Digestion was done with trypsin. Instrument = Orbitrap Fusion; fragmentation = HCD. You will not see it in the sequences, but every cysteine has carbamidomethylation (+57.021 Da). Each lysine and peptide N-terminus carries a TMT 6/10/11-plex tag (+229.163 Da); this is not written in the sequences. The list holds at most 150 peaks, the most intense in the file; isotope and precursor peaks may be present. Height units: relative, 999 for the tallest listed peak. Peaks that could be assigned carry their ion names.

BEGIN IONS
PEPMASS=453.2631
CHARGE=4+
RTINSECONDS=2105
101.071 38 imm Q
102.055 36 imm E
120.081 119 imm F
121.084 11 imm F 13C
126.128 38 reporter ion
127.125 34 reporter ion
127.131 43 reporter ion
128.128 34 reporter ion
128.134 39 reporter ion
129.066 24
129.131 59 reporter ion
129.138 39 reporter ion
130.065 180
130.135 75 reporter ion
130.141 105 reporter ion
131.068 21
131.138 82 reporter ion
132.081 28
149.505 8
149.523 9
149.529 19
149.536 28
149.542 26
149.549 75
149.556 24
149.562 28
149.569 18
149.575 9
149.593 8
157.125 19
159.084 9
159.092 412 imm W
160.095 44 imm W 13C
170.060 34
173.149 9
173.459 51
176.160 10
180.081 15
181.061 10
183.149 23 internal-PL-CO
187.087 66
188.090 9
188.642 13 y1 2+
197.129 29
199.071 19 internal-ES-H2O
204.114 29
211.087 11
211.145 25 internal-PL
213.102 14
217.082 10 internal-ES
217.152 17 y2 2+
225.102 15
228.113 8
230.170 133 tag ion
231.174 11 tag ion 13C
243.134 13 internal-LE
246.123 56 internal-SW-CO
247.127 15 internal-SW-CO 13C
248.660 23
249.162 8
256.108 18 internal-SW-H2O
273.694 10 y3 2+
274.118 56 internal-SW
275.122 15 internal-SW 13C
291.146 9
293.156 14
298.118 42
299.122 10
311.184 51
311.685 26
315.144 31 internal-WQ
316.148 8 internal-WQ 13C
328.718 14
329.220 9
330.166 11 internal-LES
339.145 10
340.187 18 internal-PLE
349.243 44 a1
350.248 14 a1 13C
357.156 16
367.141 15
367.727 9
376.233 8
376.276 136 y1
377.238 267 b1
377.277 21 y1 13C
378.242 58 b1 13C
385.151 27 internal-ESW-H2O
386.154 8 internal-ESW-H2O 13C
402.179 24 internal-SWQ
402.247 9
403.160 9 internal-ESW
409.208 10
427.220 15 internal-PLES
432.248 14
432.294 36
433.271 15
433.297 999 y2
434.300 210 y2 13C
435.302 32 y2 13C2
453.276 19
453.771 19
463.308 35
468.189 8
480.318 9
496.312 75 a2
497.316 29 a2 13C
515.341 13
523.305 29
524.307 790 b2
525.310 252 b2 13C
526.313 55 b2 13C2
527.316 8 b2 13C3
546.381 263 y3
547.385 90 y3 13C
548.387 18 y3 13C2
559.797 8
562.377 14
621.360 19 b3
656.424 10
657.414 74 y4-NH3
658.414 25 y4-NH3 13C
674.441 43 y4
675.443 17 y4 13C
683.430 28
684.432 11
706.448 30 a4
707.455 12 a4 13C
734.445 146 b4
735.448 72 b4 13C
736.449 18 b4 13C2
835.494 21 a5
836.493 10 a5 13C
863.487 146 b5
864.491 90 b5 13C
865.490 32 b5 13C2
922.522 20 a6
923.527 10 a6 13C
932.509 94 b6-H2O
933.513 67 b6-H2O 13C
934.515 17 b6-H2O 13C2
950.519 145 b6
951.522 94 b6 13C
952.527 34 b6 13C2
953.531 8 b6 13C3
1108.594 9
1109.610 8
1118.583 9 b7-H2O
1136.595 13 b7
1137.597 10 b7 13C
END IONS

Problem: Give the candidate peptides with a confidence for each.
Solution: FFPLESWQIGK (prob. 99%)

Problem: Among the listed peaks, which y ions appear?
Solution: y1, y2, y3 and y4.